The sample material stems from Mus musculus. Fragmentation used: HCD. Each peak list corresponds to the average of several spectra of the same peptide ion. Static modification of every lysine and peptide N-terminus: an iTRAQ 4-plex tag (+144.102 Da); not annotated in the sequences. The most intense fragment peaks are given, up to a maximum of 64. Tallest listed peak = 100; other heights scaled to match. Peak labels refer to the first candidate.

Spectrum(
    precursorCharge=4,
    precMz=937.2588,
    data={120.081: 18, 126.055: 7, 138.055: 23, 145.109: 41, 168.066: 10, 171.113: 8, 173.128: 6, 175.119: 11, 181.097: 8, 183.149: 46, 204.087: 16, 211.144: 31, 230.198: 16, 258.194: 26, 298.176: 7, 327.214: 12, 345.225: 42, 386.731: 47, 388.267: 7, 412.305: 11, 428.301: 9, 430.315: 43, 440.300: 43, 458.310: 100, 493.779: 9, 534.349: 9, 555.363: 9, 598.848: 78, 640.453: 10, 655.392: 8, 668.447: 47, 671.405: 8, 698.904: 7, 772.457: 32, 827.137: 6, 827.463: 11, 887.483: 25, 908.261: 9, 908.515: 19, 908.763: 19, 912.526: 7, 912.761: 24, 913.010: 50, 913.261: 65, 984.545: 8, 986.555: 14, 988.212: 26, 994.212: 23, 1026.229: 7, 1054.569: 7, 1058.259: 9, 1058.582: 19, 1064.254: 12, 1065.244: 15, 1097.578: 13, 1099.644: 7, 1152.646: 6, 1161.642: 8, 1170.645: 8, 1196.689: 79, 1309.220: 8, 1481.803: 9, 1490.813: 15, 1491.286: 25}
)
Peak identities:
- y1, 175.119
- y3, 534.349
- y4, 671.405
- y5, 772.457
- y5^2, 386.731
- y6, 887.483
- y7, 986.555
- y7^2, 493.779
- y8, 1099.644
- y9, 1196.689
- y9^2, 598.848
- y10^2, 655.392
- y11^2, 698.904
- y20^3, 827.137
- b1, 258.194
- b2, 345.225
- b3, 458.310
- b4, 555.363
- b5, 668.447
- y25-98^2, 1490.813
- b2-18, 327.214
- b3-18, 440.300
- a1, 230.198
- a3, 430.315
- a5, 640.453
- prec-98^4, 912.761
- int. LP-28, 183.149
- int. LP, 211.144
- int. SLP, 298.176
- immonium F, 120.081
- tag ion, 145.109
- y20^3+i, 827.463
- prec-98^4+i, 913.010
- prec-98^4+2i, 913.261
Best match: ISLPLPTFS(ph)SLNLRETNLESLPLVDTHSKR
ID confidence: 30%
Also possible: ISLPLPTFSS(ph)LNLRETNLESLPLVDTHSKR (25%); ISLPLPT(ph)FSSLNLRETNLESLPLVDTHSKR (15%); ISLPLPTFSSLNLRET(ph)NLESLPLVDTHSKR (10%)
The peaks do not settle the modification site.
Protein match: Vimentin (Vim, P20152) | Residues: 411-440